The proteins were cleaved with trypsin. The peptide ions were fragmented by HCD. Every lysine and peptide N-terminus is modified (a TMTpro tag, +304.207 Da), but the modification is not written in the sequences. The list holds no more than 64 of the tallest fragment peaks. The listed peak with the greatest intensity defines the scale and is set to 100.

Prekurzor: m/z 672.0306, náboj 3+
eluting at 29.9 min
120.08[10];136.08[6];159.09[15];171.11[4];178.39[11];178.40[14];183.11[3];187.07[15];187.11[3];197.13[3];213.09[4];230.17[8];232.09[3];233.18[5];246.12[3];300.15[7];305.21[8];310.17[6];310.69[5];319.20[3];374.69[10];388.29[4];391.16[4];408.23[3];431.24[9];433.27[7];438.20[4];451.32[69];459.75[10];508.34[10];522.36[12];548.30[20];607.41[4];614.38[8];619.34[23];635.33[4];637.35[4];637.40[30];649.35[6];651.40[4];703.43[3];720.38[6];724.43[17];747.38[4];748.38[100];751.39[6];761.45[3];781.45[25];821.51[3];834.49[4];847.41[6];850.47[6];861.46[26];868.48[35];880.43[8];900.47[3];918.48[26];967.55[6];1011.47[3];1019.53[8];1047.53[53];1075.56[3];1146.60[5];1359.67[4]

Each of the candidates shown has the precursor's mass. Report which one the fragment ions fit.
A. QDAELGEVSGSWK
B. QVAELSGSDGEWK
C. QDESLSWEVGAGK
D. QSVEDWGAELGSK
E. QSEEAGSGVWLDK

A
b and y ion matches: 15 for A, 4 for B, 4 for C, 2 for D and 3 for E.

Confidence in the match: confident, 99%
Peak labels: {"y1 +K": 451.32, "y2 +W": 637.40, "y2 2+": 319.20, "y3 +S": 724.43, "y4 +G": 781.45, "y5 +S": 868.48, "y6 +V": 967.55, "b1 +Q": 433.27, "b2 +D": 548.30, "b3 +A": 619.34, "b4 +E": 748.38, "b5 +L": 861.46, "b6 +G": 918.48, "b7 +E": 1047.53, "b8 +V": 1146.60, "y2-NH3 2+": 310.69, "y5-H2O": 850.47, "b6-H2O": 900.47, "b11-H2O": 1359.67, "a4": 720.38, "a7": 1019.53, "int LG": 171.11, "int DA": 187.07, "int VS": 187.11, "int SGS": 232.09, "int ELG": 300.15, "immonium W": 159.09, "intact tag": 305.21}